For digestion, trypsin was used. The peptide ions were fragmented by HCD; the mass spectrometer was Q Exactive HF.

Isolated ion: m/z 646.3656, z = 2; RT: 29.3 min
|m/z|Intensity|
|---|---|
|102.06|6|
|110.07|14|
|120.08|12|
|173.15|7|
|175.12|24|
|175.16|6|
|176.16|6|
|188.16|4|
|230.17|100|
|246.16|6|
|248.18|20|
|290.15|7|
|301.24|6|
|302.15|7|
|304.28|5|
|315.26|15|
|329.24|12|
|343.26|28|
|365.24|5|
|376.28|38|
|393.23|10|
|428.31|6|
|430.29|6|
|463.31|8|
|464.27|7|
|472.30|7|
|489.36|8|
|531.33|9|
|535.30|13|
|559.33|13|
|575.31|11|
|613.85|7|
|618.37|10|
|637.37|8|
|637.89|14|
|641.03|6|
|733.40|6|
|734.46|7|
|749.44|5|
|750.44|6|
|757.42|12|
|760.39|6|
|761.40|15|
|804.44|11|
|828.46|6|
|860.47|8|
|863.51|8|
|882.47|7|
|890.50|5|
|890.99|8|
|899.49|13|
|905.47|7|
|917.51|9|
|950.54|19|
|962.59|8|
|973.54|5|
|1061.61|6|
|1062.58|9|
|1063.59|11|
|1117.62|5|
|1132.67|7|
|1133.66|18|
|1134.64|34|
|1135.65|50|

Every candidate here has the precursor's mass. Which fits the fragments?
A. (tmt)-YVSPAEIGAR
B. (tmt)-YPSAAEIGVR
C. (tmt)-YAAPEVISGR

C; (tmt)-YAAPEVISGR.

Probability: 99%
Marked peaks:
  175.12 y1 +R
  531.33 y5
  757.42 y7 +PE
  828.46 y8 +A
  899.49 y9 +A
  393.23 b1 +(tmt)-Y
  464.27 b2 +A
  535.30 b3 +A
  761.40 b5 +PE
  860.47 b6 +V
  973.54 b7 +I
  1117.62 b9 +SG
  302.15 y3-NH3
  882.47 y9-NH3
  365.24 a1
  637.37 parent-H2O^2
  102.06 imm E
  230.17 intact tag